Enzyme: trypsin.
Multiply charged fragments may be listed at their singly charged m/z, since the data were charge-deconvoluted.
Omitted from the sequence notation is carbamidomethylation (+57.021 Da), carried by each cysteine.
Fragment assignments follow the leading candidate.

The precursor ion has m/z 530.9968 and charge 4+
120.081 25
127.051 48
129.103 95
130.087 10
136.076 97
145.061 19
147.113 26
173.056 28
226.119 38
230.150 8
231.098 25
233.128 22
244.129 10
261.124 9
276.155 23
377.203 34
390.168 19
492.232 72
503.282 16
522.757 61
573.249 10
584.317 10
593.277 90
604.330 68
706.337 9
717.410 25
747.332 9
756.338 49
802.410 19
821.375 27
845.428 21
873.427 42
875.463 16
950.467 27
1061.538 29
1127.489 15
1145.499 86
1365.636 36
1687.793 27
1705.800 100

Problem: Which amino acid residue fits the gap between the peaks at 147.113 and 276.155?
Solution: Gap: 129.042 | Match: glutamate (E) | Residue mass: 129.043

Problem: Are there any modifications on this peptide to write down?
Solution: No, nothing to report.

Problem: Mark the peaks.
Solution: 147.113: y1+ +K, 276.155: y2+ +E, 377.203: y3+ +T, 492.232: y4+ +D, 593.277: y5+ +T, 756.338: y6+ +Y, 1145.499: y9+ +PYE, 573.249: y9++, 1705.800: y14+, 173.056: b2+ +GD, 747.332: b7+, 1365.636: b12+, 129.103: y1-H2O+, 130.087: y1-NH3+, 1127.489: y9-H2O+, 1687.793: y14-H2O+, 145.061: a2+, 230.150: TK internal, 231.098: TE internal, 233.128: PY-CO internal, 244.129: DK internal, 261.124: PY internal, 390.168: PYE internal, 120.081: F immonium, 136.076: Y immonium

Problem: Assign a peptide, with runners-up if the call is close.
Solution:
  GDDKPSFTKPYEYTDTEK	0.99

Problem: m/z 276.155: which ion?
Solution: m/z 276.155 represents y2+, namely the last 2 residues (EK), charge 1+.

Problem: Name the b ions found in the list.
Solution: b2, b7 and b12.

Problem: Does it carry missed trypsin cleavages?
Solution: There are none.